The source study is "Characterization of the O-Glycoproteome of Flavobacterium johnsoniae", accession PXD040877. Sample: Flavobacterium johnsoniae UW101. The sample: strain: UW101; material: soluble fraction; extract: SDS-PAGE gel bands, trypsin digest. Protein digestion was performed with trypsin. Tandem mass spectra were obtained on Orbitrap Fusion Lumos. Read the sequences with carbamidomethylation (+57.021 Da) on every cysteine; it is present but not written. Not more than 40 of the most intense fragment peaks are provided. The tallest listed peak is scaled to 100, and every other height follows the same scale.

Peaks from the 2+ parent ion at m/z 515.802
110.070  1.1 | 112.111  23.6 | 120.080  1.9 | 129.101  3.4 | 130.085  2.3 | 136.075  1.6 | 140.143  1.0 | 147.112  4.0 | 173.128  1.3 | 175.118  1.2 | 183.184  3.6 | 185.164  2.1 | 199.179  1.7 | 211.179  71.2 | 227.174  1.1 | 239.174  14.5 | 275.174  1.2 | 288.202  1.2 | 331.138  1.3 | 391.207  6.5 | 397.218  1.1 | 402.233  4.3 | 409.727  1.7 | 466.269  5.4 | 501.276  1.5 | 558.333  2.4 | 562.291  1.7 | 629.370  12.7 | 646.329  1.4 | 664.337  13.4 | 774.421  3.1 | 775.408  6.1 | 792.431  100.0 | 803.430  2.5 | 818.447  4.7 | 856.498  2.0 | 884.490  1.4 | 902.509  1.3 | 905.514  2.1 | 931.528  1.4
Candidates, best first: unassigned
Neutral mass: 1029.589 Da